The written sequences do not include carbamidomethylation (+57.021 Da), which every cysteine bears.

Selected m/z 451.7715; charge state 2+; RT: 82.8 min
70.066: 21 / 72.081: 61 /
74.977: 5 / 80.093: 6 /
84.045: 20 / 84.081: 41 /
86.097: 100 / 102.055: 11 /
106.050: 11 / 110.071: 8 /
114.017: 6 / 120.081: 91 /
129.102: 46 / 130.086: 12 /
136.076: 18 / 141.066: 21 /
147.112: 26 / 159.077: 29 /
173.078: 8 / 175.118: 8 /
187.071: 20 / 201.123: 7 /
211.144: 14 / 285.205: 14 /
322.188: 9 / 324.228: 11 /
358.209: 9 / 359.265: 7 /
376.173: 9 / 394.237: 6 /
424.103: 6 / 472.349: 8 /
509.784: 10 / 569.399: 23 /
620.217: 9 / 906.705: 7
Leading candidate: GEFPIIVK 0.99
Modified residues: none
Chemical formula: C44H71N9O11
Theoretical neutral mass: 901.5273 Da
Error: +1.3 ppm
Explained intensity: 79%
Bonds covered: 5 of 7
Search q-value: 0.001
From protein: Methyltransferase (BATR1942_17120, A0ABM5M2P1)
Protein positions: 177-184
Observed mass: 901.528 Da
Interpreted peaks:
147.112: y1
359.265: y3
472.349: y4
569.399: y5
285.205: y5++
187.071: b2
129.102: y1-H2O
130.086: y1-NH3
159.077: a2
211.144: int. PI
324.228: int. PII
358.209: int. FPI
70.066: P immonium
72.081: V immonium
84.045: E-H2O immonium
84.081: K-NH3 immonium
86.097: L/I immonium
102.055: E immonium
120.081: F immonium

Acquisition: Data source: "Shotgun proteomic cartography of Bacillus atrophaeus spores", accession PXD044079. The sample is from Bacillus atrophaeus ATCC 9372. Experimental condition: strain: ATCC 9372; material: spores; extract: SDS-PAGE single band, trypsin digest. The sample was digested using trypsin. Spectra from Q Exactive HF.